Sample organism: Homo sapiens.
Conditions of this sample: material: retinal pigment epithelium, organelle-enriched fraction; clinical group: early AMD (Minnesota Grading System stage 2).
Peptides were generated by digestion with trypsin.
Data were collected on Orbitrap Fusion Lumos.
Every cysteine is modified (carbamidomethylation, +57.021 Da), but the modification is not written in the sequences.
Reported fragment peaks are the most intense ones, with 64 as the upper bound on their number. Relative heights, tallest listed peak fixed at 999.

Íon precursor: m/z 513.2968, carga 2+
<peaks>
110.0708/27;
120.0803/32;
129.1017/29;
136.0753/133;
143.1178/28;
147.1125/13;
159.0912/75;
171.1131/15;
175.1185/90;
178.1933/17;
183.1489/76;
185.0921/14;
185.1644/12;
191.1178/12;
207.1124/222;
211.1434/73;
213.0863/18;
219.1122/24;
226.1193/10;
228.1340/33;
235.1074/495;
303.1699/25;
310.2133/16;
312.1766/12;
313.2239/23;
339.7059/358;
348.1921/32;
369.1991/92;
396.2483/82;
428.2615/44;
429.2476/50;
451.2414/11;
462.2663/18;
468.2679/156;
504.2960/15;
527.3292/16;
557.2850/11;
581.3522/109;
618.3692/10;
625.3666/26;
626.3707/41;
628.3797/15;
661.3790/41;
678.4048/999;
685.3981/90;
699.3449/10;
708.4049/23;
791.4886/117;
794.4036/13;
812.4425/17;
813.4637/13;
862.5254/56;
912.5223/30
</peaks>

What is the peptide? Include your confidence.
YALPLVGHR
Probability: 99%

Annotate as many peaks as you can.
175.1185 → y(1)
312.1766 → y(2)
369.1991 → y(3)
468.2679 → y(4)
581.3522 → y(5)
678.4048 → y(6)
339.7059 → y(6) 2+
791.4886 → y(7)
396.2483 → y(7) 2+
862.5254 → y(8)
235.1074 → b(2)
348.1921 → b(3)
451.2414 → y(4)-NH3
661.3790 → y(6)-NH3
207.1124 → a(2)
504.2960 → parent-H2O 2+
183.1489 → int. LP-CO
211.1434 → int. LP
310.2133 → int. PLV
110.0708 → imm. H
136.0753 → imm. Y

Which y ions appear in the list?
y1, y2, y3, y4, y5, y6, y7 and y8.

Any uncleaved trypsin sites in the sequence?
No missed cleavages.

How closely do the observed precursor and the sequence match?
The theoretical value, m/z 513.2982, yields a relative error of -2.7 ppm.

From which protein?
Protein disulfide-isomerase A4 (PDIA4, P13667), residues 392 to 400.